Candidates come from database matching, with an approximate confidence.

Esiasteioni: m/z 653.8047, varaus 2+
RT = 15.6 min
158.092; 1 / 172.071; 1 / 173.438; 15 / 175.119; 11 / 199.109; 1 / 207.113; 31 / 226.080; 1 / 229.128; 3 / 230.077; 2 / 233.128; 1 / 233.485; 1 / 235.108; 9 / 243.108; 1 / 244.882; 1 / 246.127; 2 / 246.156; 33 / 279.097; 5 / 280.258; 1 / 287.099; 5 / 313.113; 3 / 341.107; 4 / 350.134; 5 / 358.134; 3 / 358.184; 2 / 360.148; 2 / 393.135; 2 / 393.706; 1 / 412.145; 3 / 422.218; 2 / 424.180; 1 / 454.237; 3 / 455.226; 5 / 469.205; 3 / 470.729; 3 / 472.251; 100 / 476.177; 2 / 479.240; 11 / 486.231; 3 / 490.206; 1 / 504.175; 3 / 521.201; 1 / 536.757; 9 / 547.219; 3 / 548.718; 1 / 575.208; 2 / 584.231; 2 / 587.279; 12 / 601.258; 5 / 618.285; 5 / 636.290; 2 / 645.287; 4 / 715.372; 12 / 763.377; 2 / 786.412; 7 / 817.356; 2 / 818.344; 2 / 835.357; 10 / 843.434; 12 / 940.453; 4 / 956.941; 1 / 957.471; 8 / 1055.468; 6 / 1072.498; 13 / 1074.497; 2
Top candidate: AYDNGAKDPEAR
Match probability: 0.99
Mods: none
Chemical formula: C54H83N17O21
Error: -0.1 ppm
Protein's organism: Clostridioides difficile
Precursor neutral mass: 1305.595 Da
Residues the ladder does not order: P9-E10
Peak annotations: [(175.119, "y1"), (246.156, "y2"), (472.251, "y4"), (587.279, "y5"), (715.372, "y6"), (358.184, "y6^2+"), (786.412, "y7"), (393.706, "y7^2+"), (843.434, "y8"), (422.218, "y8^2+"), (957.471, "y9"), (479.240, "y9^2+"), (1072.498, "y10"), (536.757, "y10^2+"), (618.285, "y11^2+"), (235.108, "b2"), (350.134, "b3"), (521.201, "b5"), (835.357, "b8"), (158.092, "y1-17"), (229.128, "y2-17"), (454.237, "y4-18"), (455.226, "y4-17"), (940.453, "y9-17"), (470.729, "y9-17^2+"), (1055.468, "y10-17"), (504.175, "b5-17"), (575.208, "b6-17"), (817.356, "b8-18"), (207.113, "a2"), (645.287, "precursor-17^2+"), (172.071, "int. NG"), (230.077, "int. DN"), (243.108, "int. NGA"), (279.097, "int. YD"), (287.099, "int. DNG"), (358.134, "int. DNGA")]

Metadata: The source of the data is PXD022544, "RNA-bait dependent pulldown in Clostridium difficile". Sample: Clostridioides difficile 630. Sample conditions: strain: 630; material: cell lysate; extract: RNA-bait pull-down eluate (streptavidin beads). Digestion was done with trypsin. Setup: Orbitrap Fusion, HCD.